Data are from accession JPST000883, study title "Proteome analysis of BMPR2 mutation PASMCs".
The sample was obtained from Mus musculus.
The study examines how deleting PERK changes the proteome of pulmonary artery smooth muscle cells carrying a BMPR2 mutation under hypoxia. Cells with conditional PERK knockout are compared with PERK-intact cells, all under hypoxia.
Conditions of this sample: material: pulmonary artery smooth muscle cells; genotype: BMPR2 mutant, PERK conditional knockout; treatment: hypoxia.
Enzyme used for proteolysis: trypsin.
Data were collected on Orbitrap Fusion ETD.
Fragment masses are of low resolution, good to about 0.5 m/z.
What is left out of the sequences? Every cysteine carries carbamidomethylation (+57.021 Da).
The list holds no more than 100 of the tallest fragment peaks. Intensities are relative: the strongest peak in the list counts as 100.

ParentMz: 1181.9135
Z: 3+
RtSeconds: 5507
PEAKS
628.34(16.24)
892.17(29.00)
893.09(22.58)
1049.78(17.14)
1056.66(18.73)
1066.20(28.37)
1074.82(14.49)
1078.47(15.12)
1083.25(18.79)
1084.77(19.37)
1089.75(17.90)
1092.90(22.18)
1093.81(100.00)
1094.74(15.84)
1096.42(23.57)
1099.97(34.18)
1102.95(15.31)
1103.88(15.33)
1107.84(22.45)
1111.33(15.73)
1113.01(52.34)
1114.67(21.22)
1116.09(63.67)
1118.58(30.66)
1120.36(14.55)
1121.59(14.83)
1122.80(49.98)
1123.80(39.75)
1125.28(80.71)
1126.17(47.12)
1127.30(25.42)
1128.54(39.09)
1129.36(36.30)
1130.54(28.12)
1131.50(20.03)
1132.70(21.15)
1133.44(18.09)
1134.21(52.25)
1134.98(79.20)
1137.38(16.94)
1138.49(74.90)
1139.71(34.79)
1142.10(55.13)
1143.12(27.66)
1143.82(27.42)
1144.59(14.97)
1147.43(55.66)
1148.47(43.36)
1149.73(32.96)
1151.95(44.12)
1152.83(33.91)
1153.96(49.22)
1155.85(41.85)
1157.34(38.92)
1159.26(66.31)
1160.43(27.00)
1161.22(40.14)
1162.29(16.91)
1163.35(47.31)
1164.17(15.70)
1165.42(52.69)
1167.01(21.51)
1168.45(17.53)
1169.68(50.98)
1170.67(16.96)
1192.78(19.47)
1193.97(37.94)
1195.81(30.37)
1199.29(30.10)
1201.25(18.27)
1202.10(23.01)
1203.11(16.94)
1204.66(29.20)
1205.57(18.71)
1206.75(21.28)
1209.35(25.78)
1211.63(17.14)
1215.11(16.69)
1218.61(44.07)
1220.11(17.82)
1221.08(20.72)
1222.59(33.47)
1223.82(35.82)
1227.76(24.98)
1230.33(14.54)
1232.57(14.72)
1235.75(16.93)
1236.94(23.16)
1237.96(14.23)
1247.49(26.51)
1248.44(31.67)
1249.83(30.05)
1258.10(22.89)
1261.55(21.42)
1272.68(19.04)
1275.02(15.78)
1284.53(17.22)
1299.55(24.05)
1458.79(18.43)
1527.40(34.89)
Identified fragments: -
Putative IDs: unidentified